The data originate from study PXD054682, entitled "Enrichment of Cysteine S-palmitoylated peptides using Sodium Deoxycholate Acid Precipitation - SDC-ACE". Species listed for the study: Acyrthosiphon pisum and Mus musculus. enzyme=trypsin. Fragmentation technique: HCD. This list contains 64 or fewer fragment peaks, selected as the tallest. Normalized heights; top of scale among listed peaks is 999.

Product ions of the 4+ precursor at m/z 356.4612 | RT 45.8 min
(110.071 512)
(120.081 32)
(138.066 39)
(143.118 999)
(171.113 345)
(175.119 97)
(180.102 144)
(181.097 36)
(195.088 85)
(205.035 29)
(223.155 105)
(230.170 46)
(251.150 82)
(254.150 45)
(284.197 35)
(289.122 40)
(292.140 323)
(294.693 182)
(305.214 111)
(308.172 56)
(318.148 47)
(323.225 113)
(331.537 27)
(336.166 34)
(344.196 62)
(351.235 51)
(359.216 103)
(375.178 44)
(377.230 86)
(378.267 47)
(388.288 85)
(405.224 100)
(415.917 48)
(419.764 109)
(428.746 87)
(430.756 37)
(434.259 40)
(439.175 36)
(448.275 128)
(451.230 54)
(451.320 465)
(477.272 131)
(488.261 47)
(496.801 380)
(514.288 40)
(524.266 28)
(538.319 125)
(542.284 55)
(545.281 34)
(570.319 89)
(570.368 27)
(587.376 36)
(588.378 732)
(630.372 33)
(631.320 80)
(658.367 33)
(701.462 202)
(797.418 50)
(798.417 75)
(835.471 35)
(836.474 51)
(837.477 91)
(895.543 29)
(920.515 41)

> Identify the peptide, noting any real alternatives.
1) IGIM(ox)PGHIHK(tmtpro) (prob. 0.95)

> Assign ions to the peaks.
m/z 110.07: immonium H
m/z 143.12: a2
m/z 171.11: b2
m/z 195.09: int. GH
m/z 223.16: int. HI-CO
m/z 251.15: int. HI
m/z 284.20: b3
m/z 292.14: int. PGH
m/z 294.69: y2++
m/z 305.21: tag ion
m/z 308.17: int. GHI
m/z 318.15: int. GIM(ox)
m/z 331.54: y6+++
m/z 351.24: y3++
m/z 405.22: int. PGHI
m/z 419.76: y4++
m/z 439.18: int. M(ox)PGH
m/z 448.28: y5++
m/z 451.32: y1
m/z 496.80: y6++
m/z 538.32: y7-CH4SO++
m/z 542.28: int. PGHIH
m/z 570.32: y7++
m/z 570.37: y2-H2O
m/z 588.38: y2
m/z 658.37: b7-CH4SO
m/z 701.46: y3
m/z 895.54: y5

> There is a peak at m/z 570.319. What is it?
m/z 570.319 is due to y7++, that is, the last 7 residues (MPGHIHK), charge 2+.

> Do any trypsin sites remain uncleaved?
Zero.

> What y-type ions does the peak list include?
y1, y2, y3, y4, y5, y6 and y7.

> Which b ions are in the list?
b2 and b3.